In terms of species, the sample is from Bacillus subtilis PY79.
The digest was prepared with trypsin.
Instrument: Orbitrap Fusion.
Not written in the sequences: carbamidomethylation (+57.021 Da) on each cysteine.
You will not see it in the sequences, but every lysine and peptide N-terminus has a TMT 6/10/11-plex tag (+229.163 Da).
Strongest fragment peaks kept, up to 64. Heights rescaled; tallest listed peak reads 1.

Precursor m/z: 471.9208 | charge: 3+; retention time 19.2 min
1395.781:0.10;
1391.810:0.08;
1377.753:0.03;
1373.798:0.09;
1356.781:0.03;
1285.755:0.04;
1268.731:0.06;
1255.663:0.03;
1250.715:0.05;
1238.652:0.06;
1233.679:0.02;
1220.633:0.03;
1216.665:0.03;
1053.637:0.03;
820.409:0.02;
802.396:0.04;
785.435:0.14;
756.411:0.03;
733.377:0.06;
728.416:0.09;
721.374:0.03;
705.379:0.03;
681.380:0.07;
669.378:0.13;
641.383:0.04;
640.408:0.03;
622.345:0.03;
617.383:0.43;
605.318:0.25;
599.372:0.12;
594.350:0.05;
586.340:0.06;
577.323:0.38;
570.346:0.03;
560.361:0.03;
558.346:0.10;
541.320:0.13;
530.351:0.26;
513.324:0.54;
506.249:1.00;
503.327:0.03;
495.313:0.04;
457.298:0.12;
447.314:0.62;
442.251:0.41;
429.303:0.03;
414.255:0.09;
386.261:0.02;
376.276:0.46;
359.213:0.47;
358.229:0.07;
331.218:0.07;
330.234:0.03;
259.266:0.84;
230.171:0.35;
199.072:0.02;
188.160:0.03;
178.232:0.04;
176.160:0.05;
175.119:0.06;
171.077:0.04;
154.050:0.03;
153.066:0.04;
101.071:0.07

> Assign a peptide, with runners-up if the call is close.
1. EM(ox)VQSM(ox)AK - 99%

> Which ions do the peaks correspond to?
imm. Q at 101.071, intact tag at 230.171, a(1) at 331.218, b(1) at 359.213, y(1) at 376.276, y(2)-H2O at 429.303, b(2)-CH4SO at 442.251, y(2) at 447.314, b(2) at 506.249, y(3)-CH4SO at 530.351, b(3)-CH4SO at 541.320, a(3) at 577.323, y(3) at 594.350, b(3) at 605.318, y(4)-CH4SO at 617.383, b(4)-CH4SO at 669.378, y(4) at 681.380, a(4) at 705.379, b(4) at 733.377, b(5)-CH4SO at 756.411, b(5)-H2O at 802.396, b(5) at 820.409

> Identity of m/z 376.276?
Ion: y(1). m/z: 376.276. Corresponds to the last residue (K), charge 1+.